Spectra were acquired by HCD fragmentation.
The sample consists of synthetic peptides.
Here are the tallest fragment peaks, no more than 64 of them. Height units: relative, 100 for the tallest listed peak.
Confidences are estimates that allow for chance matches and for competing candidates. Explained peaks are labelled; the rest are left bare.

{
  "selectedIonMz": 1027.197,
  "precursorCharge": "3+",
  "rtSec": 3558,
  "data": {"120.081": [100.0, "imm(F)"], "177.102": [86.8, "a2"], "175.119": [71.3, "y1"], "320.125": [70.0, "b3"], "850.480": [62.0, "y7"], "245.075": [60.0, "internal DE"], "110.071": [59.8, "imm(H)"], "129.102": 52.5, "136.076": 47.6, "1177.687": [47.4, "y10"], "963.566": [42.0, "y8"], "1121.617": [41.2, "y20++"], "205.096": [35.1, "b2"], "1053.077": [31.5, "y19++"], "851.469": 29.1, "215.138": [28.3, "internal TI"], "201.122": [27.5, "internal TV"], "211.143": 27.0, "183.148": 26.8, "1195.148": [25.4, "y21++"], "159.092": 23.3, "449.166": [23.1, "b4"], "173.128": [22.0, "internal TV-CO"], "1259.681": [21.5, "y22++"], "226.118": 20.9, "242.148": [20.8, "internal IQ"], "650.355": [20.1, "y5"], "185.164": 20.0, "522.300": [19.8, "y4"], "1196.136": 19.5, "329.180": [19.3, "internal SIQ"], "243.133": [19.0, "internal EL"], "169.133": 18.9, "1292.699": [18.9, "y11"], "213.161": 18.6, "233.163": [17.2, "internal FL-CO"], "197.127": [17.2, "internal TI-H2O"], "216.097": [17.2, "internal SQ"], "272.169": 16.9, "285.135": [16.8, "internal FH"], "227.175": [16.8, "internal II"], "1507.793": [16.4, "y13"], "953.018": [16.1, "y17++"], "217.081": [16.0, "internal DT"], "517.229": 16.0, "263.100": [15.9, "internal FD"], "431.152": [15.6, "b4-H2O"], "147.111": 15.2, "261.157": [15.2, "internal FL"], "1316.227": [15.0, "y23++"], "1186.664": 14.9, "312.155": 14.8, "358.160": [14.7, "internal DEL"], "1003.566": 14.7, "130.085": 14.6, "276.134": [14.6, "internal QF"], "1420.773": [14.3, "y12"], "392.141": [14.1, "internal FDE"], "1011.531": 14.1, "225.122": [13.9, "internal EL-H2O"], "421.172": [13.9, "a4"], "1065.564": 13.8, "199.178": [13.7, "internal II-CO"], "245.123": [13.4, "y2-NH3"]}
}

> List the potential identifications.
1. GFDELEFHTVARAVSQDTIISIQFLSR	99%

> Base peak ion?
m/z 120.081 is imm(F): the immonium ion of phenylalanine.